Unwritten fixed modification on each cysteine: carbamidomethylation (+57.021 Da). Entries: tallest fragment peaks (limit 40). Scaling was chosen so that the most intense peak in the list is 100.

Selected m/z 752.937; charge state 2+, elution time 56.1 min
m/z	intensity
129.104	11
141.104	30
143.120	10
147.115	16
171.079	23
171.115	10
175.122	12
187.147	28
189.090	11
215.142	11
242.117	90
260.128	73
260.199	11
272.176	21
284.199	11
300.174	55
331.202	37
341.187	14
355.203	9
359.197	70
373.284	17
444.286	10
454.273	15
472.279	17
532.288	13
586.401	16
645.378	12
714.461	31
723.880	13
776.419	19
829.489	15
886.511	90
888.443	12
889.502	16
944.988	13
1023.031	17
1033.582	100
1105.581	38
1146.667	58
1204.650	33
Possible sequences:
#1 STAVLFGDGAGGVLLK 0.90
Chemical formula: C68H113N17O21
Theoretical neutral mass: 1503.8297 Da
Share of listed intensity explained: 68%
Cleavages seen: 11 of 15
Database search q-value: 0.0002
From protein: Beta-ketoacyl-[acyl-carrier-protein] synthase III (fabH, A0AAW8RF71)
Protein's organism: Carnobacterium divergens
Ions assigned: y1-H2O (129.104) | int AV-CO (143.120) | y1 (147.115) | b2-H2O (171.079) | int AV (171.115) | b2 (189.090) | b3-H2O (242.117) | b3 (260.128) | y2 (260.199) | int AVL (284.199) | a4 (331.202) | b4-H2O (341.187) | b4 (359.197) | y3 (373.284) | a5 (444.286) | b5-H2O (454.273) | b5 (472.279) | y6 (586.401) | y8 (714.461) | y9 (829.489) | y10 (886.511) | y11 (1033.582) | y12 (1146.667)
Probably mixed in: IWVSEIMLQQTR (2+), giving y1 (175.122) | b2 (300.174) | y4 (532.288) | y5 (645.378) | y6 (776.419) | y7 (889.502) | y9 (1105.581) | y10 (1204.650)

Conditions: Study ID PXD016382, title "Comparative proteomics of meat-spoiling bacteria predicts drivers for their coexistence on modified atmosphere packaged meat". Cleavage enzyme: trypsin. The measurements used Q Exactive HF-X as the mass spectrometer and HCD for fragmentation.